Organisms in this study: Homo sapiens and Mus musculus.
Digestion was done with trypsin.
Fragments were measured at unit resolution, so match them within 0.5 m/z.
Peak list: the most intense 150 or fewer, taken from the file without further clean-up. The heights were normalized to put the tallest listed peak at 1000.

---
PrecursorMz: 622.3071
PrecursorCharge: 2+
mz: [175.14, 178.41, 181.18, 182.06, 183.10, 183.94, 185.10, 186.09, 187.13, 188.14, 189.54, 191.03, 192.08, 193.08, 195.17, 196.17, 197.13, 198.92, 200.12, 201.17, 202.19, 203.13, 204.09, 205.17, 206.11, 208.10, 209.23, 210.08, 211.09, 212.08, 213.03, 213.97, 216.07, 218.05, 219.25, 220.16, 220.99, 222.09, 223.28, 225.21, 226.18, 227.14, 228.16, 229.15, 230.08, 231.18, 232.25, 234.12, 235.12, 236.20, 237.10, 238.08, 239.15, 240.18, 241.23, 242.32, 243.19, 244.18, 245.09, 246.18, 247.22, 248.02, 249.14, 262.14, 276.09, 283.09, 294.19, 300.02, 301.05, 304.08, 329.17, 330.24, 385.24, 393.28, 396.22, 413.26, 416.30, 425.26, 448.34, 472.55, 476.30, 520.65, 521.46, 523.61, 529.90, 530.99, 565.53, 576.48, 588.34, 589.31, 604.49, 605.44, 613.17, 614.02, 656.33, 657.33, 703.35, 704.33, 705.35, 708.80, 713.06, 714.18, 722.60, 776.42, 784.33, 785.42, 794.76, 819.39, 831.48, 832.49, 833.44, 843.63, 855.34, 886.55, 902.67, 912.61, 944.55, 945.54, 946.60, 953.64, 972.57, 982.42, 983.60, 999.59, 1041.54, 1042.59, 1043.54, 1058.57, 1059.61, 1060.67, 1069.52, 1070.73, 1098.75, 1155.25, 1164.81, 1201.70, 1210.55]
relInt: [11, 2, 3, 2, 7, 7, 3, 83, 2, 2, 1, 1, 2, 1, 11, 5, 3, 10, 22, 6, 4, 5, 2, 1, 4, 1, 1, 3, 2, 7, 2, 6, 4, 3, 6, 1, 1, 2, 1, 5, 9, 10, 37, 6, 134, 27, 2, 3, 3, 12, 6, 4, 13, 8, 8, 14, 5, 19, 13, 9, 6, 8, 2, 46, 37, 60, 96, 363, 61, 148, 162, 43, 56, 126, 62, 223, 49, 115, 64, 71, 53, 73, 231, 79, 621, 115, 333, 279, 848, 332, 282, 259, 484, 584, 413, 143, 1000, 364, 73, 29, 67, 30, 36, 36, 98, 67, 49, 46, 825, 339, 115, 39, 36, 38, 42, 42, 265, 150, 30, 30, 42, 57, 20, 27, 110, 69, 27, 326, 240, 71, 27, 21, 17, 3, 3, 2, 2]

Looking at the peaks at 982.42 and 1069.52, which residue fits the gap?
Measured gap 87.10 versus residue mass 87.03: a match to serine (S).

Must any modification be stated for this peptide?
Yes. Present: carbamidomethylation on the N-terminus.

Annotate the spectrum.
{"262.14": "y2 +SR", "425.26": "y3 +Y", "588.34": "y4 +Y", "703.35": "y5 +D", "831.48": "y6 +K", "416.30": "y6++", "944.55": "y7 +L", "1058.57": "y8 +N", "529.90": "y8++", "565.53": "y9++ +A", "186.09": "b2 +[+57.0215]-GA", "300.02": "b3 +N", "413.26": "b4 +L", "656.33": "b6 +KD", "819.39": "b7 +Y", "982.42": "b8 +Y", "1069.52": "b9 +S", "283.09": "b3-NH3", "396.22": "b4-NH3", "385.24": "a4", "1041.54": "y8-NH3 or a9", "613.17": "p-H2O++", "589.31": "y4 13C", "657.33": "b6 13C", "704.33": "y5 13C", "832.49": "y6 13C", "945.54": "y7 13C", "983.60": "b8 13C", "1059.61": "y8 13C"}

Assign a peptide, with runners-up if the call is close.
[+57.0215]-GANLKDYYSR
Confidence in the match: high

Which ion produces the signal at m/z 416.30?
Ion: y6++. m/z: 416.30. Corresponds to the last 6 residues (KDYYSR), charge 2+.

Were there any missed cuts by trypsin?
The number of missed sites is 1: after K5.

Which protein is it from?
ATP-dependent RNA helicase A (DHX9, Q08211, Homo sapiens), residues 142 to 151; the same sequence is also encoded elsewhere (other genes: 1).